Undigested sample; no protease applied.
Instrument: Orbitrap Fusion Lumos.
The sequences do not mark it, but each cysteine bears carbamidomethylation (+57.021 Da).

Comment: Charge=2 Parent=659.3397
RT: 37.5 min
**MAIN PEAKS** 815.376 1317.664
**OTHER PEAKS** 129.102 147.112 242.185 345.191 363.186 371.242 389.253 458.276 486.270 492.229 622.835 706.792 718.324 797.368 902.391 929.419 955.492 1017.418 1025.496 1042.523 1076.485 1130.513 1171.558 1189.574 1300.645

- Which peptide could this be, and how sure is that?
  KLFNPPEESEK 99%

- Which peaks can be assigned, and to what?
  129.102 [y_1-H2O]; 147.112 [y_1]; 242.185 [b_2]; 363.186 [y_3]; 371.242 [b_3-H2O]; 389.253 [b_3]; 486.270 [b_4-NH3]; 492.229 [y_4]; 718.324 [y_6]; 797.368 [y_7-H2O]; 815.376 [y_7]; 929.419 [y_8]; 955.492 [b_8]; 1025.496 [b_9-NH3]; 1042.523 [b_9]; 1076.485 [y_9]; 1171.558 [b_10]; 1189.574 [y_10]; 1317.664 [precursor]

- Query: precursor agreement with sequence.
  theoretical_mz=659.3379; error=+2.7 ppm.

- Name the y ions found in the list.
  y1, y3, y4, y6, y7, y8, y9 and y10.

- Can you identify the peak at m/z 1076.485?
  m/z 1076.485 is y_9: the last 9 residues (FNPPEESEK), charge 1+.

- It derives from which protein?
  COX assembly mitochondrial protein 2 homolog (CMC2, Q9NRP2), residues 69 to 79.